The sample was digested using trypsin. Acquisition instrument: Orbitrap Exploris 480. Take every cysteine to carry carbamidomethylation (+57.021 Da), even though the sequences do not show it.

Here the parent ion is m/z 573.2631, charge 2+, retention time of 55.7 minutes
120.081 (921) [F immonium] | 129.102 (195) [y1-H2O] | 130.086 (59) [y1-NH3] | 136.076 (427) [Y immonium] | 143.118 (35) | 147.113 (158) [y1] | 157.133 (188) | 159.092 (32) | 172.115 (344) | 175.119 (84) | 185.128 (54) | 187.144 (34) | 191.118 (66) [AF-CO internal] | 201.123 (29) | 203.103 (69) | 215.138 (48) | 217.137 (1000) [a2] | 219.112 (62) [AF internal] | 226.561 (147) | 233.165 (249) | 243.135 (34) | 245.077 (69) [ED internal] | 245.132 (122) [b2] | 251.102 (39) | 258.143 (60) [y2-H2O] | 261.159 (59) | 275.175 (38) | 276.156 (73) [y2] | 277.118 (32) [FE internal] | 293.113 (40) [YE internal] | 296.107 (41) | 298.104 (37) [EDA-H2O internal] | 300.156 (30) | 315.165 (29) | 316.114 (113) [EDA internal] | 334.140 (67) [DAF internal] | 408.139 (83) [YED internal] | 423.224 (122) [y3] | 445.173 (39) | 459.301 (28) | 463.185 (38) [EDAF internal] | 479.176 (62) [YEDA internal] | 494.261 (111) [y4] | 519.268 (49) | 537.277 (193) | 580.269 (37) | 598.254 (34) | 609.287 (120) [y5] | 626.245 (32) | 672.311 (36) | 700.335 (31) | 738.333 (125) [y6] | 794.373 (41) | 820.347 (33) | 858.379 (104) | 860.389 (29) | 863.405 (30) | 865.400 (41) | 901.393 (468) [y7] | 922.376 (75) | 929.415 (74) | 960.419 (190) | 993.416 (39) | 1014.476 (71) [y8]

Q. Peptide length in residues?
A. The peptide has 9 residues.

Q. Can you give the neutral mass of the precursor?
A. In daltons, 1144.512, from (m/z − 1.00728) × 2.

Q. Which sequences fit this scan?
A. MIYEDAFEK
Reliability: secure, 99%

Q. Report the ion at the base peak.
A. The m/z 217.137 peak is a2, meaning the first 2 residues (MI), charge 1+, minus CO.